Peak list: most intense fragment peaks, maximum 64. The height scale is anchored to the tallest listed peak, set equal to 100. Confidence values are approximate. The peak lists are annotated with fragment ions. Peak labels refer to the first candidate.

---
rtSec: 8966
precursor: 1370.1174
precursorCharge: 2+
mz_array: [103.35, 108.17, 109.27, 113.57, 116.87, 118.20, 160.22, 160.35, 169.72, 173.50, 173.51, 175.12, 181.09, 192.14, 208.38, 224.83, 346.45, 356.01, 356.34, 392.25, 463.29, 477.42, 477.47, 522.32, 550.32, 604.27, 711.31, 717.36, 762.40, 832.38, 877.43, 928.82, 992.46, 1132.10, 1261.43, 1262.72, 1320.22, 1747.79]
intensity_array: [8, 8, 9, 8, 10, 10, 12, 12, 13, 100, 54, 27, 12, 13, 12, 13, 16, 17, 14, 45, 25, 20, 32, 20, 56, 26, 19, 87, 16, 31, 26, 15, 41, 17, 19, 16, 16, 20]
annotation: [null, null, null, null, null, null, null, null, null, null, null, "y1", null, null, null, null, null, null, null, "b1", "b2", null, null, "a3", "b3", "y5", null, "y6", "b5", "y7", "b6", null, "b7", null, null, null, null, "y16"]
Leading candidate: (tmtpro)-SASPDDDLGSSNWEAADLGNEER, probability 0.90
Modified residues: a TMTpro tag on the N-terminus | Theoretical neutral mass: 2738.2228 Da | Mass error: -0.9 ppm | Explained intensity: 46% | Cleavages seen: 10 of 22 | Protein: Small acidic protein (Smap, Q9R0P4) | Measured neutral mass: 2738.220 Da | Order not fixed by the main ion series: P4-D5, L8-A16, G19-E22

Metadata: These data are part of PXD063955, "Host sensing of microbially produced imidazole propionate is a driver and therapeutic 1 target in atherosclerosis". The sample material stems from Mus musculus. Cells lysed in 2% SDS/TCEP buffer with protease and phosphatase inhibitors, boiled, clarified; protein digested and analysed by LC-MS/MS on an Orbitrap Fusion, likely isobaric-labelled multiplexes with peptide fractions. For digestion, trypsin was used. Peptides were fragmented with HCD and the spectra were recorded on Orbitrap Fusion.